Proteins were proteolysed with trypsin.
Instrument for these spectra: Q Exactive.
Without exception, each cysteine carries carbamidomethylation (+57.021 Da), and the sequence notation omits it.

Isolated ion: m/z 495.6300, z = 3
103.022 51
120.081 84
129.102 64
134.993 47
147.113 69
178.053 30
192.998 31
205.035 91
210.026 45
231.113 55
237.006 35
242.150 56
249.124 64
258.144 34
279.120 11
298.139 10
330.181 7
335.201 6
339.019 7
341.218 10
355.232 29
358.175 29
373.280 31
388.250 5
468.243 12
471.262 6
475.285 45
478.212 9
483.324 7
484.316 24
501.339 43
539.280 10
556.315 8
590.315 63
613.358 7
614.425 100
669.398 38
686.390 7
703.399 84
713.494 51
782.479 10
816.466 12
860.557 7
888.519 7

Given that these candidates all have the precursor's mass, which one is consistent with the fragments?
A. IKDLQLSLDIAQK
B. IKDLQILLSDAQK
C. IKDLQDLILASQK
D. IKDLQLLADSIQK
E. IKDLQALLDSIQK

Option: E; peptide: IKDLQALLDSIQK.

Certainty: 0.99
Peak assignments: y1-H2O+ at 129.102, y1+ at 147.113, y2-NH3+ at 258.144, b6++ at 335.201, y3+ at 388.250, y4+ at 475.285, y10-NH3++ at 556.315, y5+ at 590.315, b6+ at 669.398, y12++ at 686.390, y6+ at 703.399, b7+ at 782.479
Probably mixed in: EFVLQLIK, charge 2, m/z 495.31; its peaks: y3+ at 373.280, y4+ at 501.339, y5+ at 614.425, y6+ at 713.494, y7+ at 860.557